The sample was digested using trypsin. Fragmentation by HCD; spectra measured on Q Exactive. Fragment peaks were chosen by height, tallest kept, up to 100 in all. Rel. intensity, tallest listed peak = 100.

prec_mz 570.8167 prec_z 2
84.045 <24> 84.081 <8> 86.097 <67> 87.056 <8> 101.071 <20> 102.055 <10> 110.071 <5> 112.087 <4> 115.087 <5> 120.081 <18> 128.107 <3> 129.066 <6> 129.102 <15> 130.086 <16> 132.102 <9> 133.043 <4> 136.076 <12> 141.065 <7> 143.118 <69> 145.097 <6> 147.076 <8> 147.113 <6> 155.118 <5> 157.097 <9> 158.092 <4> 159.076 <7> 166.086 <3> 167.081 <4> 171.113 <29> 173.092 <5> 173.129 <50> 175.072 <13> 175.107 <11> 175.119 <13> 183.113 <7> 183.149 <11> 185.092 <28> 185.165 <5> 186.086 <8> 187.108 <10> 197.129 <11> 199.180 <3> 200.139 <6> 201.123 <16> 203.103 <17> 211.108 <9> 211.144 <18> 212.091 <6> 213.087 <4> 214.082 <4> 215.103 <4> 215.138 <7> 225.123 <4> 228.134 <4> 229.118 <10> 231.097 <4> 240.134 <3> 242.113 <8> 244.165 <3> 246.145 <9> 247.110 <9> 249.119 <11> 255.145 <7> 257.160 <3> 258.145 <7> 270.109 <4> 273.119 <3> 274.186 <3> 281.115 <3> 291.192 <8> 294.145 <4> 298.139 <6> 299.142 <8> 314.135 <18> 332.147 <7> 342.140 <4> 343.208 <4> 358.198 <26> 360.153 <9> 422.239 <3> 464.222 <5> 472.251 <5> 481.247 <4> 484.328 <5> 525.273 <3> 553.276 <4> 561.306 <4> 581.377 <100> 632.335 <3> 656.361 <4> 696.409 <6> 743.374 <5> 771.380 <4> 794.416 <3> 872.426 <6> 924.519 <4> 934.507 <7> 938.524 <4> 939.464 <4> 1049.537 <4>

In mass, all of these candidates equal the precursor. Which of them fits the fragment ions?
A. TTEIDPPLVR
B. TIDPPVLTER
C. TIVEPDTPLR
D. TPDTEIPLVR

Choose A, TTEIDPPLVR. Ion matches (b and y): 9 for A, 2 for B, 2 for C and 4 for D.

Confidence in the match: firm, 99%
Assignments:
mz,ion
581.377,y5+
86.097,immonium L/I
185.092,b2-H2O+
84.045,immonium E-H2O
314.135,b3-H2O+
203.103,b2+
175.119,y1+
175.107,a2+
102.055,immonium E
291.192,y5++
332.147,b3+
696.409,y6+
484.328,y4+
158.092,y1-NH3+
938.524,y8+
112.087,immonium R-NH3
274.186,y2+
257.160,y2-NH3+